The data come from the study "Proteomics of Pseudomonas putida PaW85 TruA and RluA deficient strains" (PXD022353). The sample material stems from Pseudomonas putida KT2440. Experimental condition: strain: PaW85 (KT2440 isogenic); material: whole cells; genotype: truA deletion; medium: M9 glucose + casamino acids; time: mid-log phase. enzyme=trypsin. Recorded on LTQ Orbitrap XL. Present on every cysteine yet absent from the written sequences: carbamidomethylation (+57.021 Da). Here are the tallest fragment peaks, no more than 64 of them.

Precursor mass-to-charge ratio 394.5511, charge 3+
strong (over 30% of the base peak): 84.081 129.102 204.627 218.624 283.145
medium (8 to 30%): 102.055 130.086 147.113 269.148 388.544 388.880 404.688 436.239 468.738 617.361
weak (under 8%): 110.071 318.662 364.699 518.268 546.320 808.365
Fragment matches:
  129.102 y1-H2O
  283.145 b5++
  218.624 b4++
  84.081 imm(K-NH3)
  102.055 imm(E)
  436.239 b4
  130.086 y1-NH3
  388.880 p-NH3+++
  468.738 b9++
  617.361 y6
  388.544 p-H2O+++
  404.688 b8++
  147.113 y1
  808.365 b8
  546.320 y5
  318.662 b6++
  518.268 b10++
  364.699 y7-H2O++
  110.071 imm(H)
Interpretation: ARAHEAGDKVK
How sure: firm
Modifications: none | Molecular formula: C49H84N18O16 | Precursor error: +0.2 ppm | Backbone bonds with an ion: 6 of 10 | Protein match: Spermidine/putrescine ABC transporter-periplasmic subunit (spuD, Q88CJ9) | Stretches of unproven order: A1-H4, G7-D8